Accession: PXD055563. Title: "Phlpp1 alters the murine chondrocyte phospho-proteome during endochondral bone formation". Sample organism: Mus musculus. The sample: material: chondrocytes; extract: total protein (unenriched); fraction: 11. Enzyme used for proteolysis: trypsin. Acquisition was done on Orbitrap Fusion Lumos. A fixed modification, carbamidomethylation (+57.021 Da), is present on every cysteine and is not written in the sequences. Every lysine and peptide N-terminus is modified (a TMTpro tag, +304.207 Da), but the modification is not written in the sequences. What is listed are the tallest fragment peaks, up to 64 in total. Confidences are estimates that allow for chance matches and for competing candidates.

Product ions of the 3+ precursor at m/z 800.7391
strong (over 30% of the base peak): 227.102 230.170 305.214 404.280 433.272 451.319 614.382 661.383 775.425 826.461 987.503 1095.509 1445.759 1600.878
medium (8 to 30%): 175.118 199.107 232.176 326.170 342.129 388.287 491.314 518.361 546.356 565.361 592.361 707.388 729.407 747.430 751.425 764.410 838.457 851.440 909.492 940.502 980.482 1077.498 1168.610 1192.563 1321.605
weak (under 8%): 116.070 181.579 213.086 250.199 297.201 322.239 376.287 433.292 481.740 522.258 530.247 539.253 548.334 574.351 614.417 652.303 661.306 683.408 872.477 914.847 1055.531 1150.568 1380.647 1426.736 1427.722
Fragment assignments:
- intact tag, 305.214
- internal PEV, 326.170
- internal EDP, 342.129
- a(1), 376.287
- b(1), 404.280
- y(1), 451.319
- b(2), 491.314
- y(2)-NH3, 548.334
- y(2), 565.361
- b(3)-H2O, 574.351
- b(3), 592.361
- b(4), 707.388
- y(4), 751.425
- b(5), 764.410
- y(5), 838.457
- b(6), 851.440
- y(6), 909.492
- b(7), 980.482
- b(8)-H2O, 1077.498
- b(8), 1095.509
- b(9), 1192.563
- b(10), 1321.605
Top candidate: VSTN(+0.98)GSEDPEVAASGENK
Probability: 0.99
Modifications: deamidation on N4 | Monoisotopic mass: 2399.1949 Da | Mass error: +0.2 ppm | Bonds covered: 15 of 17 | From protein: E3 ubiquitin-protein ligase Itchy (Itch, Q8C863) | Residues: 175-192 | Protein's organism: Mus musculus